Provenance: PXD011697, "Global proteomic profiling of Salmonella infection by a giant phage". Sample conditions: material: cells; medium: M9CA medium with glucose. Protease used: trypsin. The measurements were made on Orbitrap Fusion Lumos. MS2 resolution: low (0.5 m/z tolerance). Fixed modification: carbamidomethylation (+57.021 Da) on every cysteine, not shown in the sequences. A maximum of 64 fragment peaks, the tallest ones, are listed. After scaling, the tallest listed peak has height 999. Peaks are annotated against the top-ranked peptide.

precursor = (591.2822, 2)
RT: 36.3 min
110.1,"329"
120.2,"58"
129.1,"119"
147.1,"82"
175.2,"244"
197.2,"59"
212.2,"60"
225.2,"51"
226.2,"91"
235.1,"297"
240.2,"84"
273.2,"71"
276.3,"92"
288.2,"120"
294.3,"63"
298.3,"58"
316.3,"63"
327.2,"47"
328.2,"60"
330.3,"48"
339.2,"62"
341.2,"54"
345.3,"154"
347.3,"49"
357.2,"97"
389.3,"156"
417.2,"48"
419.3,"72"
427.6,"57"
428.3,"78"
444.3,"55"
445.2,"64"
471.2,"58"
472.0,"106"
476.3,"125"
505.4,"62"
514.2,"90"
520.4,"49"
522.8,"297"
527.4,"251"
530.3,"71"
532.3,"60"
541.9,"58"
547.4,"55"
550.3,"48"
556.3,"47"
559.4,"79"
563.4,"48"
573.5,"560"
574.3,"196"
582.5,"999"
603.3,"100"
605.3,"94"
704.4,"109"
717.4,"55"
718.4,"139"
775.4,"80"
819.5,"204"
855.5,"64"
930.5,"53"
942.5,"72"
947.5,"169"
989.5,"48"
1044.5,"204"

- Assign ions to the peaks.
  m/z 175.2: y1
m/z 235.1: b2
m/z 273.2: y2-NH3
m/z 345.3: b3-H2O
m/z 389.3: y3
m/z 522.8: y9++
m/z 559.4: b5-H2O
m/z 582.5: precursor-H2O++
m/z 605.3: y5
m/z 704.4: y6
m/z 775.4: b7-H2O
m/z 819.5: y7
m/z 930.5: y8-NH3
m/z 947.5: y8
m/z 989.5: b9-H2O
m/z 1044.5: y9

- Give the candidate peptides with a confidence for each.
  HPQDVTDVDR [99%]

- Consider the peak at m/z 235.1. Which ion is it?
  Assignment for m/z 235.1: b2, i.e. the first 2 residues (HP), charge 1+.

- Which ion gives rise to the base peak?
  Assignment for m/z 582.5: precursor-H2O++, i.e. the whole peptide after loss of water.

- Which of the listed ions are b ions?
  b2.

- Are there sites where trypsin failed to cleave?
  Zero missed sites.